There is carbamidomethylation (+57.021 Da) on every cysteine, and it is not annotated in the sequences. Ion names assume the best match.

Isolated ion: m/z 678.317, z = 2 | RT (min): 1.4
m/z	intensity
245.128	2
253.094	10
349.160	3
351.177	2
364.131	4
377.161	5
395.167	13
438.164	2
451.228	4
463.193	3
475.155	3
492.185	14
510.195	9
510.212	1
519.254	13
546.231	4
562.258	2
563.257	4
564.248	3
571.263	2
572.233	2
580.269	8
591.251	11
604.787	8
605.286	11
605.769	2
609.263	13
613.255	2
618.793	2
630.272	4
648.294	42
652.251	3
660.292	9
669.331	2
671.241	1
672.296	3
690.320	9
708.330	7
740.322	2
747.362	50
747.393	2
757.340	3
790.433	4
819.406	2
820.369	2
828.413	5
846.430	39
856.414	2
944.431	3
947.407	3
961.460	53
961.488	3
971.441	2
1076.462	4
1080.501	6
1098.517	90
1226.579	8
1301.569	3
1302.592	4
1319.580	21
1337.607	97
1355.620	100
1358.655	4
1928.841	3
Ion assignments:
m/z 519.254: y(4)
m/z 648.294: y(5) +E
m/z 747.362: y(6) +V
m/z 846.430: y(7) +V
m/z 961.460: y(8) +D
m/z 1098.517: y(9) +H
m/z 1226.579: y(10) +Q
m/z 395.167: b(3) +EQH
m/z 510.195: b(4) +D
m/z 609.263: b(5) +V
m/z 708.330: b(6) +V
m/z 591.251: b(10)(2+)
m/z 828.413: y(7)-18
m/z 944.431: y(8)-17
m/z 1080.501: y(9)-18
m/z 604.787: y(10)-18(2+)
m/z 377.161: b(3)-18
m/z 492.185: b(4)-18
m/z 690.320: b(6)-18
m/z 1076.462: b(9)-18
m/z 1355.620: precursor
m/z 253.094: internal HD
m/z 451.228: internal HDVV
m/z 605.286: y(10)-18(2+) iso1
Putative IDs:
  EQHDVVEQESR | 99%
Elemental formula: C54H86N18O23 | Calculated monoisotopic mass: 1354.6113 Da | Backbone bonds with an ion: 8 of 10 | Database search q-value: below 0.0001 | Observed mass: 1354.619 Da | Order not shown by the fragments: Q8-S10

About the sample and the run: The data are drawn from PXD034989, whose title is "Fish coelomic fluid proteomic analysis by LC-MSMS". Cleaved with trypsin. The mass spectrometer used for acquisition was timsTOF Pro.